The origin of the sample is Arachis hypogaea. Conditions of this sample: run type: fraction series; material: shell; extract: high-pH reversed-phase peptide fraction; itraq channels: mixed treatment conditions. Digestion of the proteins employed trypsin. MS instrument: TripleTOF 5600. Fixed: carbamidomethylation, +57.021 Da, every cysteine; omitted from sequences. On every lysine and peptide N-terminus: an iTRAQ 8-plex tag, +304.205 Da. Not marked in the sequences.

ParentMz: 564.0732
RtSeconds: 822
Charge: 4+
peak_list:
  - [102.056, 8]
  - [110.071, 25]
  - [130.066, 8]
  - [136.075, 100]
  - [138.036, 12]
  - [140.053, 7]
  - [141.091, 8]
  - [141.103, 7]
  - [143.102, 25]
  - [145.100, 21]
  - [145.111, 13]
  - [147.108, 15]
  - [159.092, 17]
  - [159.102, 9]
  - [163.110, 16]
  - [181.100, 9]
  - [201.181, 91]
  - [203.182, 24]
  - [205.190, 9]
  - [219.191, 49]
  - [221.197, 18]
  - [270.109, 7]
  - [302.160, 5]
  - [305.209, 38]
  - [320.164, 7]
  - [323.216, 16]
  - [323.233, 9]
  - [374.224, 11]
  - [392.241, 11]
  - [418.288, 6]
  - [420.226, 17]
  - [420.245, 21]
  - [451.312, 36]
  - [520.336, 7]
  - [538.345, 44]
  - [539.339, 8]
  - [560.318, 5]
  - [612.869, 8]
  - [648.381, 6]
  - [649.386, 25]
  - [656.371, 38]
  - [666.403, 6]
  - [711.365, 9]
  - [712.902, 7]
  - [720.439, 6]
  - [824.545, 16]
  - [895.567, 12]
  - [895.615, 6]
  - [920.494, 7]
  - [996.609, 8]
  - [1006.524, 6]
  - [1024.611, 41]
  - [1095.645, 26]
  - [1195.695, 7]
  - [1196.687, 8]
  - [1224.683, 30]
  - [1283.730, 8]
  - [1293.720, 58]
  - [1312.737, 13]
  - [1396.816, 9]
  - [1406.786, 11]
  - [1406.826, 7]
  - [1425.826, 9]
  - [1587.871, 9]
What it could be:
#1 SKAEAESLYQSK, probability 0.99
Mods: only the fixed ones
Formula: C78[13C]21H165N24[15N]3O31
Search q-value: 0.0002
Taxon: Homo sapiens
Neutral mass: 2252.264 Da
Order not fixed by the main ion series: none
Ions assigned:
| m/z | ion |
|---|---|
| 136.075 | Y immonium |
| 305.209 | tag ion |
| 392.241 | b1 |
| 451.312 | y1 |
| 520.336 | y2-H2O |
| 538.345 | y2 |
| 648.381 | y3-H2O |
| 649.386 | y3-NH3 |
| 656.371 | b7²⁺ |
| 666.403 | y3 |
| 712.902 | b8²⁺ |
| 824.545 | b2 |
| 895.567 | b3 |
| 1024.611 | b4 |
| 1095.645 | b5 |
| 1224.683 | b6 |
| 1293.720 | b7-H2O |
| 1406.826 | b8-H2O |
| 1587.871 | b9 |